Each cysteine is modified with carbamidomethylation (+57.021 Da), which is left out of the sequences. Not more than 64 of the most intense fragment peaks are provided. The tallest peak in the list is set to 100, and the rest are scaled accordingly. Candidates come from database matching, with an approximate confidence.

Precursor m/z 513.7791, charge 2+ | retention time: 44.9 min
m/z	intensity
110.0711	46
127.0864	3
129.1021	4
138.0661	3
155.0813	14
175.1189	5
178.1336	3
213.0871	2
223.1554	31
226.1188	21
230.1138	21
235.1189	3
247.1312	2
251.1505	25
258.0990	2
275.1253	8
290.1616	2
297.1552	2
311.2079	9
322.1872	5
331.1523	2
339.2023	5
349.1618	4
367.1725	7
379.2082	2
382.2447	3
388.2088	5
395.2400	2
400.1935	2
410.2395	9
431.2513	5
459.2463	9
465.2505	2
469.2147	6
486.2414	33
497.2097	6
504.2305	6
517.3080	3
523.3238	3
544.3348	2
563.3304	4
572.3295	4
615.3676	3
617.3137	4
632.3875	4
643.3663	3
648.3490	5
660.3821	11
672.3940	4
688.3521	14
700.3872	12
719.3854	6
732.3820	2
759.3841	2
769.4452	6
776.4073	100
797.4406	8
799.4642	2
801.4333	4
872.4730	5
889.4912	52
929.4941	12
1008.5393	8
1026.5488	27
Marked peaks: 776.4073 y7 | 889.4912 y8 | 110.0711 imm(H) | 223.1554 a2 | 1026.5488 p | 251.1505 b2 | 230.1138 internal-TQ | 719.3854 y6 | 648.3490 y5 | 872.4730 y8-NH3 | 175.1189 y1 | 517.3080 y4 | 290.1616 b3-H2O | 759.3841 y7-NH3 | 379.2082 b4
Proposed sequence: HLGAMLTQR
ID confidence: very strong, 99%
Alternative assignments: -
Mods: none
Formula: C43H75N15O12S
Theoretical neutral mass: 1025.5440 Da
Mass error: -0.4 ppm
Stretches of unproven order: L6-Q8

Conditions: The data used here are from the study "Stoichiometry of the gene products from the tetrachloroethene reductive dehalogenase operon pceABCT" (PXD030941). The enzyme used for digestion was trypsin. Which instrument? Orbitrap Exploris 480.